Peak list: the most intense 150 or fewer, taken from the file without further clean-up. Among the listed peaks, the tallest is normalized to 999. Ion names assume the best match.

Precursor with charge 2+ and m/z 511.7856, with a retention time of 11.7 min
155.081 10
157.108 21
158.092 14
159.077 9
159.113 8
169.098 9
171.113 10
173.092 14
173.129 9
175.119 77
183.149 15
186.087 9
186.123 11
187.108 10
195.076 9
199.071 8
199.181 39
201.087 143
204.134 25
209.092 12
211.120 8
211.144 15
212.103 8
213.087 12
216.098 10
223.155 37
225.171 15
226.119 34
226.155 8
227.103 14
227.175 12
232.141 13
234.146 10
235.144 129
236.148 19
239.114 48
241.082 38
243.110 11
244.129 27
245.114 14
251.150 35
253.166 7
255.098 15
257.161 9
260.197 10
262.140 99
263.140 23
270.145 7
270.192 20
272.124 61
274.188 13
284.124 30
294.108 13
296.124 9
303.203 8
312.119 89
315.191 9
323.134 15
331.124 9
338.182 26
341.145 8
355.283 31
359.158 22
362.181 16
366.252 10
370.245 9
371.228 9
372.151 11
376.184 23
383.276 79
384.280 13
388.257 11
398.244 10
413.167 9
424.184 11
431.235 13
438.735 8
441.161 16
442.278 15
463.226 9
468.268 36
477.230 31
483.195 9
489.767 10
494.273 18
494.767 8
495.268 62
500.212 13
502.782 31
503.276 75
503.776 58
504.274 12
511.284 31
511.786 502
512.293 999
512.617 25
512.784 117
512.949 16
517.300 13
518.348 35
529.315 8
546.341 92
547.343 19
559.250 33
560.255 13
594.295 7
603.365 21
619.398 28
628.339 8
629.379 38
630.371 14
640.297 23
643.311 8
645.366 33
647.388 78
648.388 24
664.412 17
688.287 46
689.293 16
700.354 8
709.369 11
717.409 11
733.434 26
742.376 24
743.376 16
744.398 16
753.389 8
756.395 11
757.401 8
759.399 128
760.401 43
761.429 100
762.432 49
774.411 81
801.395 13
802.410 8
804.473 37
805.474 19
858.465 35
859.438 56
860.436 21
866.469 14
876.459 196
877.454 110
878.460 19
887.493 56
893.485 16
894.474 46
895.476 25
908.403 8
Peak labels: 244.13 y2-H2O, 245.11 y2-NH3, 253.17 b2-NH3, 262.14 y2, 263.14 y2 iso1, 270.19 b2, 315.19 b5-H2O^2, 331.12 internal TND, 355.28 a3, 359.16 y3-NH3, 366.25 b3-NH3, 376.18 y3, 383.28 b3, 384.28 b3 iso1, 438.74 b7^2, 477.23 y4, 502.78 precursor-H2O^2, 503.28 precursor-NH3^2, 503.78 precursor-NH3^2 iso1, 504.27 precursor-NH3^2 iso2, 511.79 precursor^2, 518.35 a4, 529.32 b4-NH3, 546.34 b4, 547.34 b4 iso1, 629.38 b5-H2O, 630.37 b5-NH3, 640.30 y5, 647.39 b5, 648.39 b5 iso1, 733.43 a6, 744.40 b6-NH3, 753.39 y6, 761.43 b6, 762.43 b6 iso1, 859.44 b7-NH3, 860.44 b7-NH3 iso1, 866.47 y7, 876.46 b7, 877.45 b7 iso1, 878.46 b7 iso2
What it could be:
#1 RLIYTNDK, probability 99%
Modified residues: none
Monoisotopic mass: 1021.5556 Da
Error: +1.0 ppm
Cleavages seen: 7 of 7
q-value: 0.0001
Stretches of unproven order: none

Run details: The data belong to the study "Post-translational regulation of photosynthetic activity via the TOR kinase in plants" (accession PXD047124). Sample origin: Nicotiana benthamiana. Peptides were produced with trypsin as the protease. The peptide ions were fragmented by HCD; the mass spectrometer was Q Exactive.